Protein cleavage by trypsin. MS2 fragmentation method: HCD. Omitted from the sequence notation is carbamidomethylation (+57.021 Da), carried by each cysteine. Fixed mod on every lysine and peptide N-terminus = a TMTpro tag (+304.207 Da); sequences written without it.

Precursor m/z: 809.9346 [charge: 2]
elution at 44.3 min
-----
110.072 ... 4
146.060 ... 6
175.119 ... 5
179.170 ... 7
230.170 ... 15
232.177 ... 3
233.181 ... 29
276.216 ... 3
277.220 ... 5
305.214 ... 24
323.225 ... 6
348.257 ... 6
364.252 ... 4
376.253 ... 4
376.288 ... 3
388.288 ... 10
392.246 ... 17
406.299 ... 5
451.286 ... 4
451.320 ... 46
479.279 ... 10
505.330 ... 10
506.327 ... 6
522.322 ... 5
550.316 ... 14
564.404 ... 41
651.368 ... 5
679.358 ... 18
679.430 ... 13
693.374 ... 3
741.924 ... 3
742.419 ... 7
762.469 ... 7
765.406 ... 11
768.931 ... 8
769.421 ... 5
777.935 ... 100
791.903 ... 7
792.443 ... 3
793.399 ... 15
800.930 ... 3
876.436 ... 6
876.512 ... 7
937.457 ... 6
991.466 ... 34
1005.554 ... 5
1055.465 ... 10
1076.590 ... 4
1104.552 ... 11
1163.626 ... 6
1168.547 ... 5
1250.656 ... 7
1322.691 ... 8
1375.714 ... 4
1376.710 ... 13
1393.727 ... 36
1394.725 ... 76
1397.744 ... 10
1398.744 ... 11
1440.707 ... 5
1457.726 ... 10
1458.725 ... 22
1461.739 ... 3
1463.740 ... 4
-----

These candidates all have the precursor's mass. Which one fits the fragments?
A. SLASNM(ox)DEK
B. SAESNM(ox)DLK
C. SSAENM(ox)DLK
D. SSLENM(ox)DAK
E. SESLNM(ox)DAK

C, namely SSAENM(ox)DLK.

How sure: 0.99
Assigned peaks: 305.214 tag ion; 364.252 a(1); 392.246 b(1); 451.286 a(2); 451.320 y(1); 479.279 b(2); 522.322 a(3); 550.316 b(3); 564.404 y(2); 679.358 b(4); 679.430 y(3); 762.469 y(4)-64; 765.406 a(5); 777.935 p-64^2; 793.399 b(5); 800.930 p-18^2; 876.436 b(6)-64; 876.512 y(5)-64; 991.466 b(7)-64; 1005.554 y(6)-64; 1055.465 b(7); 1076.590 y(7)-64; 1104.552 b(8)-64; 1163.626 y(8)-64; 1168.547 b(8)